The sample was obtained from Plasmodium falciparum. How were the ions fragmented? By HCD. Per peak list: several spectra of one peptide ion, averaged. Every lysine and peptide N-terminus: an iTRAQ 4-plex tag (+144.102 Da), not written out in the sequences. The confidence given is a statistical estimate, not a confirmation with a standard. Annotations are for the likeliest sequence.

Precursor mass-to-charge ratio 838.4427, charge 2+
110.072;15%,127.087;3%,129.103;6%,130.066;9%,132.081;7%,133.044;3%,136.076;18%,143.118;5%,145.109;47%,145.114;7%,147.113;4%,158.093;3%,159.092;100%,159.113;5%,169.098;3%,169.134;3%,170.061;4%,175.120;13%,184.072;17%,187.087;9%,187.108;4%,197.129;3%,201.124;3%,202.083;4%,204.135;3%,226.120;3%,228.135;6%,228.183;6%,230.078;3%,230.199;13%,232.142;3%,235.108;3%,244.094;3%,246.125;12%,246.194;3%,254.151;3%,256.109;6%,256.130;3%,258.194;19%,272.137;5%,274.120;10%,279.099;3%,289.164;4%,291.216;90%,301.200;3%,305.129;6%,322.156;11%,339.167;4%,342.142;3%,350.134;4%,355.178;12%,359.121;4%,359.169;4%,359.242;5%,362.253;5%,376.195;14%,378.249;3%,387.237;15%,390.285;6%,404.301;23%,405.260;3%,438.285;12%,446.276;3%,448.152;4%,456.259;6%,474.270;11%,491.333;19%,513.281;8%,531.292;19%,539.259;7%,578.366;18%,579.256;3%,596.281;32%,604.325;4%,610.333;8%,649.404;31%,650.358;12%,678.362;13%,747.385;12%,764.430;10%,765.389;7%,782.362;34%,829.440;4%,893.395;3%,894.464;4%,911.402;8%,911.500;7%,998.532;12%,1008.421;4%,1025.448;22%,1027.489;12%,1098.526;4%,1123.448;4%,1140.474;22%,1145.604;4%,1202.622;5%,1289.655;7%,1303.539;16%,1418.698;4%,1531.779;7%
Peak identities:
- y1 +K, 291.216
- y2 +I, 404.301
- y3 +S, 491.333
- y4 +S, 578.366
- y5 +A, 649.404
- y6 +D, 764.430
- y7 +F, 911.500
- y8 +S, 998.532
- y9 +F, 1145.604
- y10 +G, 1202.622
- y11 +S, 1289.655
- y12 +E, 1418.698
- b1 +L, 258.194
- b2 +E, 387.237
- b3 +S, 474.270
- b4 +G, 531.292
- b5 +F, 678.362
- b6 +S, 765.389
- b8 +FD, 1027.489
- b9 +A, 1098.526
- b4-H2O, 513.281
- b6-H2O, 747.385
- a1, 230.199
- a2, 359.242
- a3, 446.276
- a5, 650.358
- precursor-H2O^2, 829.440
- int SFD, 350.134
- intact tag, 145.109
Candidate peptides:
- LESGFSFDASSIK [99%]
Modified residues: only the fixed ones
Theoretical neutral mass: 1674.8708 Da
Backbone bonds with an ion: 12 of 12
Order taken from the database: none